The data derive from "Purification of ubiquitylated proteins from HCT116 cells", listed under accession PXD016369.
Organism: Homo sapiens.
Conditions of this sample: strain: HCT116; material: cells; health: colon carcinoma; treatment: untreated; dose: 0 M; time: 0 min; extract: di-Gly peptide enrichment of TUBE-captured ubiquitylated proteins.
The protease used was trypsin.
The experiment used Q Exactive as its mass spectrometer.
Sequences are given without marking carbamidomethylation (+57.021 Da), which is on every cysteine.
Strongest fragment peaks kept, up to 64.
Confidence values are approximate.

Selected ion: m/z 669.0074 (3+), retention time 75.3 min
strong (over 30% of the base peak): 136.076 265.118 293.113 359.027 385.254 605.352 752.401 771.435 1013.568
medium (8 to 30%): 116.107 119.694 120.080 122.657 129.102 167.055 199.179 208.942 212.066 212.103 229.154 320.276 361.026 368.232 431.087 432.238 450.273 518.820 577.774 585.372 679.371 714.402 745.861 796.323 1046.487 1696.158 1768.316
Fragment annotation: y3 +PIR at 385.254 | y5 +SI at 585.372 | y6 +E at 714.402 | y7 +G at 771.435 | y8 +K(gg) at 1013.568 | y10^2 +PV at 605.352 | b2 +YE at 293.113 | b7 at 796.323 | y3-NH3 at 368.232 | a2 at 265.118 | immonium Y at 136.076
Candidate sequences: {"YEIM(ox)DGAPVK(gg)GESIPIR": "good"}
Molecular formula: C87H141N23O29S
Calculated monoisotopic mass: 2003.9986 Da
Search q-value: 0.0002
Taxon: Homo sapiens
Observed mass: 2004.000 Da